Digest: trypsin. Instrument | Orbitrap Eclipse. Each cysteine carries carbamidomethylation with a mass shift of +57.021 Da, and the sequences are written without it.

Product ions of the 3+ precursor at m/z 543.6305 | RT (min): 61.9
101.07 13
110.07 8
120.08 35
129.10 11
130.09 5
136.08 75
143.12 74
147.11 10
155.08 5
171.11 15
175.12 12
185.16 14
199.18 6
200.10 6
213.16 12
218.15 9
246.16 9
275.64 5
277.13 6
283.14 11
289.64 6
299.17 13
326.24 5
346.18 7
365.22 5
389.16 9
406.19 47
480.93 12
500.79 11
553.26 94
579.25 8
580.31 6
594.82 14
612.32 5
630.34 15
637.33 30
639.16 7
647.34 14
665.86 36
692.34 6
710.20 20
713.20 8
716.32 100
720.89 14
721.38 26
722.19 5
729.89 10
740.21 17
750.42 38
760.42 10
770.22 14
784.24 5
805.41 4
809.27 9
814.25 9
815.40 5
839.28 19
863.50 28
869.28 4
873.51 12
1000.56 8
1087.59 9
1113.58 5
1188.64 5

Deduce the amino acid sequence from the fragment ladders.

In neutral form, the 3+ precursor at m/z 543.6305 has a mass of 1627.870 Da.

Reading from the C-terminal end, the y series starts at water plus a proton (19.018):
y1 147.11: +128.09 = K
y2 218.15: +71.04 = A
y3 365.22: +147.07 = F
y5 580.31: +215.09 = possibly N + T, or Q + S
y6 637.33: +57.02 = G
y7 750.42: +113.09 = L/I
y8 863.50: +113.08 = L/I
y9 1000.56: +137.06 = H
y10 1087.59: +87.03 = S
y11 1188.64: +101.05 = T
Whole peptide (MH+) minus the last y ion: 440.24 = a gap that this step does not resolve

b fragments, read from the N-terminus, starting with one proton (1.007):
b2 171.11: +170.10 = possibly A + V, or G + L/I
b3 299.17: +128.06 = Q

b 299.17 plus y 1188.64 differs from the neutral mass plus two protons by 142.07 = maybe A + A

So far the sequence reads (170.10 Da)Q(142.07 Da)TSHLLG(215.09 Da)FAK, with masses in place of the unread parts. Read L as L or I.

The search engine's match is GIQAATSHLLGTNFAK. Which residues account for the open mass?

- GI: calculated 170.106, observed 170.10
- AA: calculated 142.074, observed 142.07
- TN: calculated 215.091, observed 215.09
The peptide's calculated mass is 1627.868 Da.

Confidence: 99%
Identified fragments: 147.11 (y1), 218.15 (y2), 365.22 (y3), 580.31 (y5), 637.33 (y6), 750.42 (y7), 863.50 (y8), 1000.56 (y9), 500.79 (y9²⁺), 1087.59 (y10), 1188.64 (y11), 594.82 (y11²⁺), 630.34 (y12²⁺), 665.86 (y13²⁺), 729.89 (y14²⁺), 171.11 (b2), 299.17 (b3), 129.10 (y1-H2O), 130.09 (y1-NH3), 720.89 (y14-H2O²⁺), 721.38 (y14-NH3²⁺), 143.12 (a2), 101.07 (imm. Q), 110.07 (imm. H), 120.08 (imm. F)